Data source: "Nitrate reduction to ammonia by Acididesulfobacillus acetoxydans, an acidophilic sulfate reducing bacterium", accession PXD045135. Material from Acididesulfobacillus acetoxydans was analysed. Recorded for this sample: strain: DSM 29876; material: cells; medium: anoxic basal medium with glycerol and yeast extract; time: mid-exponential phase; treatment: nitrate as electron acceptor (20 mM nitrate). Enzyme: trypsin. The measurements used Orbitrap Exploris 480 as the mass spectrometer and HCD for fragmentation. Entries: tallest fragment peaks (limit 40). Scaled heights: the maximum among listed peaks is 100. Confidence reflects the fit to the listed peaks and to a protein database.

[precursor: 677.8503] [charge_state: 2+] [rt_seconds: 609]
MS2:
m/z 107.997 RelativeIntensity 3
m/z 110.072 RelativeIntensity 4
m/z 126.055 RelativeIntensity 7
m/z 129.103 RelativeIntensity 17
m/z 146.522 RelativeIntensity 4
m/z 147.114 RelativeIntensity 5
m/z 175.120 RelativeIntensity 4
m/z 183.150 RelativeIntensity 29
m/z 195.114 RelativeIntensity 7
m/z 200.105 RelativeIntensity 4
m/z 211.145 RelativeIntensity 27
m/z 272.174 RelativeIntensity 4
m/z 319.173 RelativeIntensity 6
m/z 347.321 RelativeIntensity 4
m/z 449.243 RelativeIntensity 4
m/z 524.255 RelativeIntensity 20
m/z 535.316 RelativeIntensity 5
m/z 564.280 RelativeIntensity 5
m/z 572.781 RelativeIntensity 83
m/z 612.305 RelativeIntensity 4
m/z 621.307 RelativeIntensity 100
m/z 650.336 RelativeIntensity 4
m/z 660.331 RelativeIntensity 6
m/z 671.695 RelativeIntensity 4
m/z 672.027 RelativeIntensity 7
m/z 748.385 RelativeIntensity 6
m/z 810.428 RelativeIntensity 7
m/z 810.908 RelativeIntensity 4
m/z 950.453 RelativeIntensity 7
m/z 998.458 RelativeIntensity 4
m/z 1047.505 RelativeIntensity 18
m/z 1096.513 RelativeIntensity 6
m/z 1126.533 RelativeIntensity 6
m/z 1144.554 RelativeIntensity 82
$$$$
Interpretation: IPPPQGDDSTSLK
Confidence: 99%
Mass error: +6.2 ppm
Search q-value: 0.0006
Organism: Acididesulfobacillus acetoxydans
Order not fixed by the main ion series: Q5-D7, S9-L12
Ion assignments: y1-H2O 129.103 | y1 147.114 | a2 183.150 | int(PP) 195.114 | b2 211.145 | y10^2 524.255 | y5 535.316 | y11^2 572.781 | y12-H2O^2 612.305 | y12^2 621.307 | y6 650.336 | y9 950.453 | y10 1047.505 | y11-H2O 1126.533 | y11 1144.554